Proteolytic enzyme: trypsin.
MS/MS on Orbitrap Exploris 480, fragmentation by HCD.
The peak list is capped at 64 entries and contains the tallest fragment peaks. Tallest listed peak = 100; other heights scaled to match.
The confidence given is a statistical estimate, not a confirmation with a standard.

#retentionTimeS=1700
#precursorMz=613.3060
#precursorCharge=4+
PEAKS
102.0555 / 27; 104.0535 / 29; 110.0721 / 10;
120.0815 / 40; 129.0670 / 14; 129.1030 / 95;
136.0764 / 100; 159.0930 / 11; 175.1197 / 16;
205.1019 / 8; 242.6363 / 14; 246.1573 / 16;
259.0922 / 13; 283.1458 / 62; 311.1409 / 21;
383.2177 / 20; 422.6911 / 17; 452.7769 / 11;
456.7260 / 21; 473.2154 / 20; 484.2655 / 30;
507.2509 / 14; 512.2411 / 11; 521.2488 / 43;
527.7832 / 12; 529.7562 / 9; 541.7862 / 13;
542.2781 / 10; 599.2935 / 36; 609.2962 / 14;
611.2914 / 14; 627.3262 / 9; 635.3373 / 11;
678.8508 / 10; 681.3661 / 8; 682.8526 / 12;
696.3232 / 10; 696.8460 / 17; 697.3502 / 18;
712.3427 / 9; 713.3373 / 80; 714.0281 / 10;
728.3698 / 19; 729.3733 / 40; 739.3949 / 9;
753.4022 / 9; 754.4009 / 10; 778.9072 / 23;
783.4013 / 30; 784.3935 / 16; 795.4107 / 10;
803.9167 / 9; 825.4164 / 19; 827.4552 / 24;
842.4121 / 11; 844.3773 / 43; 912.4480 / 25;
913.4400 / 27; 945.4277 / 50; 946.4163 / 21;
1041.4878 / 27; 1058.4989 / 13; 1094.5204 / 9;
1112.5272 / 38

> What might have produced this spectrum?
1. YFKGDTLKEFYLTMNDTHAR [secure, 99%]

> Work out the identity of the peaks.
102.0555 is Imm-E | 104.0535 is Imm-M | 110.0721 is Imm-H | 120.0815 is Imm-F | 136.0764 is Imm-Y | 175.1197 is y1 | 242.6363 is y4++ | 246.1573 is y2 | 283.1458 is a2 | 311.1409 is b2 | 383.2177 is y3 | 422.6911 is y7++ | 473.2154 is y8++ | 484.2655 is y4 | 521.2488 is y9-NH3++ | 529.7562 is y9++ | 541.7862 is b9++ | 599.2935 is y5 | 611.2914 is b5 | 696.8460 is b11++ | 697.3502 is b11++ isotope | 712.3427 is b6 | 713.3373 is y6 | 714.0281 is y18+++ | 753.4022 is b12++ | 795.4107 is b13-NH3++ | 803.9167 is b13++ | 825.4164 is b7 | 844.3773 is y7 | 945.4277 is y8 | 1041.4878 is y9-NH3 | 1058.4989 is y9 | 1094.5204 is b18-NH3++

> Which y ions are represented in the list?
y1, y2, y3, y4, y5, y6, y7, y8, y9 and y18.